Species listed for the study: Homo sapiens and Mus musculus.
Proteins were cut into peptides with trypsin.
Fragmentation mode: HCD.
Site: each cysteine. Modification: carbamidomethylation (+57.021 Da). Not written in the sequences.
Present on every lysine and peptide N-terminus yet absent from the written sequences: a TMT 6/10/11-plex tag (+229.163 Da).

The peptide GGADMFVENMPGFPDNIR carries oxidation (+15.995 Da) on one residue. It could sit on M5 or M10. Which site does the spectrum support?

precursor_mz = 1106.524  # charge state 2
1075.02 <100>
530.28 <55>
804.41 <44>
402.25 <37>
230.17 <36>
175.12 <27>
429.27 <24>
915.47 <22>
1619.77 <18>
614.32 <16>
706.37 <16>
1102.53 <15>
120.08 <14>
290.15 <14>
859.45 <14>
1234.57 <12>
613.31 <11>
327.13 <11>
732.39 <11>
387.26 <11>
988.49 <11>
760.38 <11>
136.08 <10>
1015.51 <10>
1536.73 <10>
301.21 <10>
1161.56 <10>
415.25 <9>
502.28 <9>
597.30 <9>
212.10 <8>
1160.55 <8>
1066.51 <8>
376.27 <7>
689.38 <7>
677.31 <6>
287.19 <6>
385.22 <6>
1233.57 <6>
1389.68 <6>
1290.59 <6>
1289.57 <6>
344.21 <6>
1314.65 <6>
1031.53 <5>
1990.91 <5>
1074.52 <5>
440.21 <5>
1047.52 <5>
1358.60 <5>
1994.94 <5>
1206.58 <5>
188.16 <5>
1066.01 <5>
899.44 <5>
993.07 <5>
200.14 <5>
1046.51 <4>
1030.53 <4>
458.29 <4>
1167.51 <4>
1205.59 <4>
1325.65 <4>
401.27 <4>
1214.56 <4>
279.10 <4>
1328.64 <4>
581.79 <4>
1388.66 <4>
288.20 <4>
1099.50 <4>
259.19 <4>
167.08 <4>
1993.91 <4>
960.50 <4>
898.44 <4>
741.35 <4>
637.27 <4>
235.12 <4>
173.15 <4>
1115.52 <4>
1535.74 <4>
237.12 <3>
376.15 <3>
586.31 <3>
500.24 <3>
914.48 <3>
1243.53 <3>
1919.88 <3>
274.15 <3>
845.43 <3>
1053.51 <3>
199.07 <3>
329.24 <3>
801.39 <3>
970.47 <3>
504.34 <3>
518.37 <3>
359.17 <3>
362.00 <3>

Modification at M5 explains b5 at 677.31, y10 at 1160.55 and y11 at 1289.57; modification at M10 does not. The modified site is M5, giving GGADM(ox)FVENMPGFPDNIR.

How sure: very high
Peak identities:
b4: 530.28
y3: 402.25
intact tag: 230.17
y1: 175.12
y8: 915.47
y5: 614.32
b9-CH4SO: 1102.53
F immonium: 120.08
b7-CH4SO: 859.45
b5-CH4SO: 613.31
PDN internal: 327.13
a3: 387.26
b8-CH4SO: 988.49
b6-CH4SO: 760.38
y10 isotope: 1161.56
b3: 415.25
a4: 502.28
y5-NH3: 597.30
y10: 1160.55
b5: 677.31
b1: 287.19
y3-NH3: 385.22
y11: 1289.57
b2: 344.21
precursor-CH4SO++: 1074.52
PDNI internal: 440.21
y9 isotope: 1047.52
y9: 1046.51
y12: 1388.66
y2: 288.20
a1: 259.19
y8-NH3: 898.44
y13: 1535.74
y4-NH3: 500.24
y7-NH3: 801.39